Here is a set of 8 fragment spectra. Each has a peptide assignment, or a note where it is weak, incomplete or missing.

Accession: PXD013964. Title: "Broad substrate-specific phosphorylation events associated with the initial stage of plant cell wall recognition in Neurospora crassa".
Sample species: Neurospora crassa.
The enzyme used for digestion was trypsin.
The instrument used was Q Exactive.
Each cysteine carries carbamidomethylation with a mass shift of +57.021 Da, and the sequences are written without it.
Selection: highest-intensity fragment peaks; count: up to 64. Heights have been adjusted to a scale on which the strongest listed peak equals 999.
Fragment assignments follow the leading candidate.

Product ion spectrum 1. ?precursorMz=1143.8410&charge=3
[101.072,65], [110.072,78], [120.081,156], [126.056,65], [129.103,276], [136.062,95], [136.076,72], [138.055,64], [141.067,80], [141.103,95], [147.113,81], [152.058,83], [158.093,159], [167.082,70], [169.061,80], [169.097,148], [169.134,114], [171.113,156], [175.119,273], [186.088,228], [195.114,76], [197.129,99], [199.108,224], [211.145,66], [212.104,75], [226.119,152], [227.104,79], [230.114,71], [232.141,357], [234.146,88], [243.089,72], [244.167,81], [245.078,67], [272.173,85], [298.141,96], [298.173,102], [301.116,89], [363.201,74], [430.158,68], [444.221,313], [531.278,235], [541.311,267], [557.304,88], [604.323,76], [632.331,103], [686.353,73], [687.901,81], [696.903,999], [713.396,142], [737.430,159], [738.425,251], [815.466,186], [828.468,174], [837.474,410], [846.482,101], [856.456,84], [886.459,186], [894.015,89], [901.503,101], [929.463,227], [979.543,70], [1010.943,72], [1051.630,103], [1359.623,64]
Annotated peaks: 101.072 is immonium Q; 158.093 is a2; 169.061 is b2-NH3; 175.119 is y1; 186.088 is b2; 301.116 is b3; 430.158 is b4; 541.311 is y10^2+; 687.901 is y13-H2O^2+; 696.903 is y13^2+; 737.430 is y7; 738.425 is y14-H3PO4^2+; 837.474 is y16-H3PO4^2+; 886.459 is y16^2+; 894.015 is y17-H3PO4^2+
Sequence: NADEM[+15.9949]GDSVS[+79.9663]DLSQLPTT[+79.9663]PTISTRPGPTPLR 0.30; or NADEM[+15.9949]GDSVSDLS[+79.9663]QLPTT[+79.9663]PTISTRPGPTPLR 0.25; or NADEM[+15.9949]GDS[+79.9663]VSDLSQLPTT[+79.9663]PTISTRPGPTPLR 0.25; or something unlisted 0.20

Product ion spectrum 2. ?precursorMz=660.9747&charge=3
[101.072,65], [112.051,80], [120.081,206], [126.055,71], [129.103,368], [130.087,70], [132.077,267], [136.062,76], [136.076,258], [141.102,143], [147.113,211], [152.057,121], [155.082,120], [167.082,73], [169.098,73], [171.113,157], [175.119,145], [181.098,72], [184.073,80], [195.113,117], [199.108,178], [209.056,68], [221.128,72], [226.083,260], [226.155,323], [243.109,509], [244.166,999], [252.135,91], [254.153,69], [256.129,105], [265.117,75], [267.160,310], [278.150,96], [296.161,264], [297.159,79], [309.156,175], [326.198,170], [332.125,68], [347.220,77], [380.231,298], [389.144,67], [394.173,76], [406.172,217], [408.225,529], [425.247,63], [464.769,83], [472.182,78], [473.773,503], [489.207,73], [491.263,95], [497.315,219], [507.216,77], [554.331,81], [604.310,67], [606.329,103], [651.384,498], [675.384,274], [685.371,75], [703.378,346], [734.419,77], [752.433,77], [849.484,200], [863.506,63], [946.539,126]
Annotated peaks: 101.072 is immonium Q; 120.081 is immonium F; 129.103 is y1-H2O; 130.087 is y1-NH3; 136.076 is immonium Y; 147.113 is y1; 155.082 is int. PG; 171.113 is int. PT-CO; 181.098 is int. PT-H2O; 195.113 is int. PP; 199.108 is int. PT; 226.083 is b2-NH3; 226.155 is y2-H2O; 243.109 is b2; 244.166 is y2; 252.135 is int. PGP; 254.153 is int. PGV; 256.129 is int. TPG; 265.117 is int. YT; 278.150 is int. PPT-H2O; 296.161 is int. PPT; 309.156 is int. PGPG; 326.198 is y7^2+; 389.144 is b3-NH3; 406.172 is b3; 408.225 is int. PGPGV; 425.247 is y9^2+; 464.769 is y10-H2O^2+; 473.773 is y10^2+; 489.207 is b4-H2O; 507.216 is b4; 554.331 is y6; 651.384 is y7; 734.419 is y8-H2O; 752.433 is y8; 849.484 is y9; 946.539 is y10
Sequence: NQYTFDS[+79.9663]VPPTPGPGVPK 0.95
Formula: C87H130N21O30P
Monoisotopic mass: 1979.9030 Da
Protein: ribose-phosphate diphosphokinase (NCU01786, Q1K4Q8)
Residues the ladder does not order: N1-Q2, F5-V8, G13-V16

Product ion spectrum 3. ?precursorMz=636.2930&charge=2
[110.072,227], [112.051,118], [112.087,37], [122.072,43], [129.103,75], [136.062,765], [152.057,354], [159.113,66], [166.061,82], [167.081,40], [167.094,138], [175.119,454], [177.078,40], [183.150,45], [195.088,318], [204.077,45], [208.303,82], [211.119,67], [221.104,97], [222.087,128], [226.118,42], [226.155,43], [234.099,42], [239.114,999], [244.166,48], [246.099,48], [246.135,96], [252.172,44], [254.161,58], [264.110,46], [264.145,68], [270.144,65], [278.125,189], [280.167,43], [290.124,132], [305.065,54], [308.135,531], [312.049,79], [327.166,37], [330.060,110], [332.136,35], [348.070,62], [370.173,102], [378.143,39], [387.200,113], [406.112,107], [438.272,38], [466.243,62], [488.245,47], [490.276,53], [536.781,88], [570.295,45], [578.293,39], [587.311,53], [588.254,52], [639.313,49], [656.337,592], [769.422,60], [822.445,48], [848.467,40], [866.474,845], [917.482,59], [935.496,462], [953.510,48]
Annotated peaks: 110.072 is immonium H; 112.087 is immonium R-NH3; 175.119 is y1; 211.119 is a2; 221.104 is b2-H2O; 239.114 is b2; 270.144 is int. PAT; 305.065 is int. HS[+79.9663]; 308.135 is b3-H3PO4; 370.173 is y3-NH3; 378.143 is int. S[+79.9663]PI; 387.200 is y3; 406.112 is b3; 488.245 is y4; 536.781 is y10-H3PO4^2+; 639.313 is y6-NH3; 656.337 is y6; 769.422 is y7; 848.467 is y8-H2O; 866.474 is y8; 935.496 is y9-H3PO4
Sequence: THS[+79.9663]PIPATPDR 0.99
Formula: C51H83N16O20P
Monoisotopic mass: 1270.5707 Da
Protein: von Willebrand RING finger domain-containing protein (NCU07565, Q7S1Y8)
Residues the ladder does not order: T1-H2, P6-A7, P9-D10

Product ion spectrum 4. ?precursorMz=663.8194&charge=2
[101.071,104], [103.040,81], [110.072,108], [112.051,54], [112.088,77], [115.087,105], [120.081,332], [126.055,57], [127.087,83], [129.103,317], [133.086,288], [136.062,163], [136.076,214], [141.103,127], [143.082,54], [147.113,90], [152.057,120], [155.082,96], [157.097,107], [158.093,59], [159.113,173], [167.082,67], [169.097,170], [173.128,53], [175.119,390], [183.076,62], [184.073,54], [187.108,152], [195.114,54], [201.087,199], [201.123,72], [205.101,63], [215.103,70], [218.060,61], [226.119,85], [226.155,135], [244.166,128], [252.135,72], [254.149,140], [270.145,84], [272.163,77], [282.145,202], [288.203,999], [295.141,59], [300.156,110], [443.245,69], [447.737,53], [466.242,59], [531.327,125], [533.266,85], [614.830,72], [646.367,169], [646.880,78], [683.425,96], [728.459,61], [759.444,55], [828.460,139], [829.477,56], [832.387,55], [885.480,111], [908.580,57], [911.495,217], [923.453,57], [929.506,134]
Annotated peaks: 112.088 is immonium R-NH3; 158.093 is y1-NH3; 175.119 is y1; 183.076 is b2-H2O; 201.087 is b2; 272.163 is a3; 282.145 is b3-H2O; 288.203 is y2; 300.156 is b3; 531.327 is y4; 614.830 is prec-H3PO4^2+; 759.444 is y6; 828.460 is y7-H3PO4; 929.506 is y8-H3PO4
Sequence: [+42.0106]-ASVTS[+79.9663]LDKDLR 0.98
Formula: C52H92N15O23P
Monoisotopic mass: 1325.6228 Da
Protein: Calponin-homology (CH) domain-containing protein (NCU00277, Q7RZT7)
Residues the ladder does not order: A1-S2, T4-S5, L6-D7, K8-D9

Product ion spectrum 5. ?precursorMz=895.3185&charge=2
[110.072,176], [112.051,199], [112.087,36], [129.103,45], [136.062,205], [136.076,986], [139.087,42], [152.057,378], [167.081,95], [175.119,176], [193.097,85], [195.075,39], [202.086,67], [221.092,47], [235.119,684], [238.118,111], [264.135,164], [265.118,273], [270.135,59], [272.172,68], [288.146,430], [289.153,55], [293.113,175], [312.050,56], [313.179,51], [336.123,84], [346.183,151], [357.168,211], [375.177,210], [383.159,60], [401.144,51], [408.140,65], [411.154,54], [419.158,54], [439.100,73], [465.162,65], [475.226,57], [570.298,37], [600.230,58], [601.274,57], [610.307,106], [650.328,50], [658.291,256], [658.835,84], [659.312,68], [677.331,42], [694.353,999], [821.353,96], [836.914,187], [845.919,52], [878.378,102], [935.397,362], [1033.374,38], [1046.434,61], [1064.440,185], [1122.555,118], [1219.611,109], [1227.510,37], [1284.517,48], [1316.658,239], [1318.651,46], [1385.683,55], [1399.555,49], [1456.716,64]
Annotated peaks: 112.087 is immonium R-NH3; 136.076 is immonium Y; 175.119 is y1; 265.118 is a2; 293.113 is b2; 346.183 is y4; 408.140 is b3; 465.162 is b4; 475.226 is y5; 601.274 is y7-H3PO4; 658.291 is y8-H3PO4; 821.353 is y9-H3PO4; 878.378 is y10-H3PO4; 935.397 is y11-H3PO4; 1033.374 is y11; 1064.440 is y12-H3PO4; 1227.510 is y13-H3PO4; 1284.517 is y14-H3PO4; 1399.555 is y15-H3PO4
Sequence: YEDGYEGGYGGS[+79.9663]EGGGR 0.99
Formula: C71H97N20O33P
Monoisotopic mass: 1788.6265 Da
Protein: Phospholipase (NCU06342, Q7S9W4)
Residues the ladder does not order: Y1-E2, Y5-E6, G7-S12

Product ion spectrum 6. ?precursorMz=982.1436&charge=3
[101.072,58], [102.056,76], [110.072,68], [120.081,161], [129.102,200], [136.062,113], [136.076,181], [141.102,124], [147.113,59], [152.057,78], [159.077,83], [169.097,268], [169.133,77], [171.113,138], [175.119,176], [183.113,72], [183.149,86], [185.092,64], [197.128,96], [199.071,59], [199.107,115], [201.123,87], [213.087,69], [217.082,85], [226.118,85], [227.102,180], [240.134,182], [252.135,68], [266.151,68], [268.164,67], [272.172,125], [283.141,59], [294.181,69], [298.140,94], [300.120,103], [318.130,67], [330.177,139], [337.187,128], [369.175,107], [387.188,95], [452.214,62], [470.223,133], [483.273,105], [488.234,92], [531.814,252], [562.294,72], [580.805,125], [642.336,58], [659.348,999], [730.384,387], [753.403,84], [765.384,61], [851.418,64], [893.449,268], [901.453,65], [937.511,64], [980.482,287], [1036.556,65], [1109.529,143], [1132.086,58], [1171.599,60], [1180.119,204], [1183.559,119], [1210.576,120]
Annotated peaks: 102.056 is immonium E; 136.076 is immonium Y; 141.102 is int. AP-CO; 159.077 is int. GT; 169.097 is int. AP; 169.133 is int. PV-CO; 171.113 is b2; 175.119 is y1; 197.128 is int. PV; 199.071 is int. TD-H2O; 199.107 is int. TP; 217.082 is int. TD; 226.118 is int. APG; 283.141 is int. PGAG; 294.181 is int. PPV; 300.120 is int. TDT-H2O; 318.130 is int. TDT; 330.177 is y7^2+; 369.175 is b4-H2O; 387.188 is b4; 470.223 is b5-H2O; 488.234 is b5; 562.294 is y6; 659.348 is y7; 730.384 is y8; 893.449 is y9; 937.511 is b9; 980.482 is y10; 1109.529 is y11; 1171.599 is b23-H3PO4^2+; 1183.559 is b22-NH3^2+; 1210.576 is y12
Sequence: LGTDTPPVRPVSAYS[+79.9663]LTESYAPGAGTTR 0.45; or LGTDTPPVRPVS[+79.9663]AYSLTESYAPGAGTTR 0.40; or something unlisted 0.15
Protein: Chitin synthase 1 (chs-1, P29070)

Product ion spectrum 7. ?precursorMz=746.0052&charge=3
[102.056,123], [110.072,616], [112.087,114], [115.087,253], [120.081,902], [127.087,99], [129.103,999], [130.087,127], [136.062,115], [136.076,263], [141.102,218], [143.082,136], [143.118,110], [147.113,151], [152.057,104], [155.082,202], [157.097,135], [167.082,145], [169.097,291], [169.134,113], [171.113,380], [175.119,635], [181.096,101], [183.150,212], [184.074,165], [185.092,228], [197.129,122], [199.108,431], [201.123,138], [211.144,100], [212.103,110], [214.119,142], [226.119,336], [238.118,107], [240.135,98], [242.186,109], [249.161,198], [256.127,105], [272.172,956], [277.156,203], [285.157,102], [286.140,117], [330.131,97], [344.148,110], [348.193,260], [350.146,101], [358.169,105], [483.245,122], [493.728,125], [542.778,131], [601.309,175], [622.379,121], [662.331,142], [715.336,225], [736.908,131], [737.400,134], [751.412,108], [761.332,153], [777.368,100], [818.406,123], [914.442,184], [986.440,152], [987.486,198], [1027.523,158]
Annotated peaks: 110.072 is immonium H; 112.087 is immonium R-NH3; 175.119 is y1; 542.778 is y10^2+; 662.331 is y6; 777.368 is y7; 818.406 is y17-H3PO4^2+; 987.486 is y9
Sequence: NHNHT[+79.9663]PLSGGGPPLDAVAMDR 0.80; or NHNHTPLS[+79.9663]GGGPPLDAVAMDR 0.10
Protein: Uncharacterized protein (NCU01527, Q7RY63)

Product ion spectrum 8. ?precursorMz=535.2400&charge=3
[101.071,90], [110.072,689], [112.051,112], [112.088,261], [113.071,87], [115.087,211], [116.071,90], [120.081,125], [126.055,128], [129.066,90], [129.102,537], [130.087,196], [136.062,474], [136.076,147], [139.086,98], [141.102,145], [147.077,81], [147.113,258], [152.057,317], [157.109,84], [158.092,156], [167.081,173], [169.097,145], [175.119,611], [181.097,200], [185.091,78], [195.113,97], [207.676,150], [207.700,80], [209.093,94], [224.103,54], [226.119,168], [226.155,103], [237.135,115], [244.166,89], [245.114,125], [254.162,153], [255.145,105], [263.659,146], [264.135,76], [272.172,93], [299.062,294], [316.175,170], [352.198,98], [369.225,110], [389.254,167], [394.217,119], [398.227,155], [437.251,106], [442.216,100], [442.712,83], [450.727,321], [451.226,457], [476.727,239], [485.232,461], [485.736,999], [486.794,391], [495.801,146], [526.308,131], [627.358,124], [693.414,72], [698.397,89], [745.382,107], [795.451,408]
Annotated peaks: 110.072 is immonium H; 112.088 is immonium R-NH3; 147.077 is a2; 157.109 is y1-H2O; 158.092 is y1-NH3; 175.119 is y1; 255.145 is y4-NH3^2+; 263.659 is y4^2+; 352.198 is int. THL; 389.254 is y3; 398.227 is y7^2+; 526.308 is y4; 627.358 is y5; 698.397 is y6; 795.451 is y7
Sequence: SSS[+79.9663]ACHVPATHLTR 0.30; or SS[+79.9663]SACHVPATHLTR 0.30; or S[+79.9663]SSACHVPATHLTR 0.25
Protein: Uncharacterized protein (NCU04088, Q7RWM1)